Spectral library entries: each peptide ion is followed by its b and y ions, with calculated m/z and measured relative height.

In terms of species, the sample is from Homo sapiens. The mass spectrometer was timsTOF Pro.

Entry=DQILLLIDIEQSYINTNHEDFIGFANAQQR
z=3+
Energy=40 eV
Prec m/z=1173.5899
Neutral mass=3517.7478
357.177	792 (b3)
470.261	835 (b4)
696.429	735 (b6)
834.422	371 (y7)
1037.624	535 (b9)
1113.022	999 (y19++)

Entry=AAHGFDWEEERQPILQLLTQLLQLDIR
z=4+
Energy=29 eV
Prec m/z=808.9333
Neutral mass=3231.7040
288.203	446 (y2)
379.232	966 (y6++)
403.230	619 (y3)
435.774	573 (y7++)
516.314	573 (y4)
550.327	786 (y9++)
644.373	779 (y5)
663.411	506 (y11++)
728.816	646 (b12++)
757.457	932 (y6)
777.342	599 (b13++)
833.884	726 (b14++)
870.541	593 (y7)
890.426	426 (b15++)
954.455	999 (b16++)
998.599	380 (y8)
1010.997	340 (b17++)
1067.539	420 (b18++)
1099.647	246 (y9)
1118.063	566 (b19++)
1182.093	659 (b20++)
1325.815	453 (y11)

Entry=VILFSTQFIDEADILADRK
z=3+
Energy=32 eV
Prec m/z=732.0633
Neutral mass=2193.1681
213.160	790 (b2)
326.244	359 (b3)
661.392	54 (b6)
861.439	592 (y15++)
934.973	999 (y16++)
991.515	269 (y17++)
1048.057	473 (y18++)

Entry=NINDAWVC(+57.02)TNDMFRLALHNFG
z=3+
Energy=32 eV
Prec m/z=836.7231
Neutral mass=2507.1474
228.134	485 (b2)
342.177	333 (b3)
457.204	376 (b4)
474.210	423 (y4)
528.241	366 (b5)
537.796	438 (y9++)
587.294	471 (y5)
658.331	395 (y6)
714.321	514 (b6)
813.389	485 (b7)
848.390	690 (y14++)
897.924	999 (y15++)
990.964	371 (y16++)
1026.483	442 (y17++)
1083.996	366 (y18++)
1141.017	533 (y19++)
1143.531	342 (b19++)

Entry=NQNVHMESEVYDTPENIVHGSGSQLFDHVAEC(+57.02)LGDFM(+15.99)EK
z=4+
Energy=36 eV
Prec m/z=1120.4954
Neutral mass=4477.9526
357.152	372 (b3)
456.220	236 (b4)
593.279	128 (b5)
853.362	216 (b7)
1121.991	999 (y20++)

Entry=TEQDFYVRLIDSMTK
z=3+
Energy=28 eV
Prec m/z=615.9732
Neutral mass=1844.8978
379.201	515 (y3)
466.233	391 (y4)
576.788	395 (b9++)
581.260	922 (y5)
613.334	55 (y10++)
690.843	485 (b11++)
694.344	999 (y6)
1152.568	315 (b9)

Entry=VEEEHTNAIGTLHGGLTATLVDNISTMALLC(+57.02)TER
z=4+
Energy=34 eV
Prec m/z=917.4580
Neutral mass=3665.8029
396.208	659 (y6++)
405.209	587 (y3)
487.203	406 (b4)
565.240	730 (y4)
591.286	577 (y10++)
678.324	511 (y5)
716.347	692 (b13++)
762.363	428 (y13++)
791.408	724 (y6)
811.897	593 (y14++)
862.445	999 (y7)
880.434	867 (b17++)
915.953	412 (b18++)
954.482	505 (y17++)
966.477	351 (b19++)
993.486	241 (y8)
1023.019	274 (b20++)
1023.474	390 (b9)
1072.553	560 (b21++)
1094.533	423 (y9)
1181.543	401 (b11)
1181.565	241 (y10)
1187.088	516 (b23++)
1287.146	126 (b25++)

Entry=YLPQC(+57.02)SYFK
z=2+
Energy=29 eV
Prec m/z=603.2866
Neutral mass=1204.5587
277.155	946 (b2)
457.245	886 (y3)
544.277	900 (y4)
704.307	926 (y5)
832.366	529 (y6)
912.392	331 (b7)
929.419	999 (y7)
1059.460	364 (b8)

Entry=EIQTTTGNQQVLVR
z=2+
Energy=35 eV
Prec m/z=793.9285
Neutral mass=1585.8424
243.134	872 (b2)
274.187	354 (y2)
371.193	917 (b3)
387.271	559 (y3)
472.240	472 (b4)
486.340	767 (y4)
573.288	459 (b5)
614.398	250 (y5)
674.336	354 (b6)
742.457	91 (y6)
845.400	118 (b8)
856.500	390 (y7)
913.521	999 (y8)
973.458	186 (b9)
1014.569	400 (y9)
1115.617	291 (y10)
1200.585	177 (b11)
1216.664	54 (y11)
1344.723	418 (y12)

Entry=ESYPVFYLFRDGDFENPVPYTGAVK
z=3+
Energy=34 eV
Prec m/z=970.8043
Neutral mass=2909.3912
374.240	363 (y4)
380.145	392 (b3)
466.266	329 (y9++)
477.198	687 (b4)
523.287	954 (y10++)
576.266	619 (b5)
661.343	488 (y12++)
723.335	596 (b6)
735.404	647 (y7)
747.367	295 (y14++)
804.881	715 (y15++)
868.901	534 (b14++)
882.931	835 (y16++)
886.398	318 (b7)
931.525	653 (y9)
933.423	721 (b15++)
956.465	999 (y17++)
990.444	426 (b16++)
999.482	301 (b8)
1013.007	295 (y18++)
1045.568	471 (y10)
1088.505	386 (b18++)
1168.073	641 (y20++)
1174.610	238 (y11)
1266.134	534 (y22++)

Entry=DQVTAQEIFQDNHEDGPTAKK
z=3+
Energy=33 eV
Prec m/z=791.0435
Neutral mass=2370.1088
244.093	999 (b2)
275.208	520 (y2)
343.161	381 (b3)
346.245	227 (y3)
444.209	608 (b4)
515.246	587 (b5)
544.345	288 (y5)
601.367	819 (y6)
606.286	463 (y11++)
643.305	391 (b6)
670.315	530 (y12++)
743.850	675 (y13++)
772.347	494 (b7)
800.392	412 (y14++)
845.436	258 (y8)
864.913	515 (y15++)
885.431	258 (b8)
928.942	448 (y16++)
964.461	896 (y17++)
982.495	247 (y9)
1014.985	592 (y18++)
1064.519	530 (y19++)
1096.538	335 (y10)
1211.565	190 (y11)

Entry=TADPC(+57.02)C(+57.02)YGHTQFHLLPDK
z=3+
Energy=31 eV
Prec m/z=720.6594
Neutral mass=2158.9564
288.119	591 (b3)
359.193	339 (y3)
361.713	486 (y6++)
472.277	839 (y4)
531.692	467 (b9++)
545.202	358 (b5)
585.361	261 (y5)
618.330	490 (y10++)
722.420	422 (y6)
728.373	321 (y12++)
808.388	582 (y13++)
869.488	101 (y7)
888.403	362 (y14++)
936.930	999 (y15++)
994.443	660 (y16++)
997.547	591 (y8)
1029.962	669 (y17++)
1098.594	128 (y9)

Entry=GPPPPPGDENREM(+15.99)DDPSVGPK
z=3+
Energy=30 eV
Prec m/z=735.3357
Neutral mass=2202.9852
349.187	563 (b4)
350.187	209 (y7++)
584.340	263 (y6)
810.833	999 (b15++)
928.410	636 (y17++)
976.936	627 (y18++)
1025.463	590 (y19++)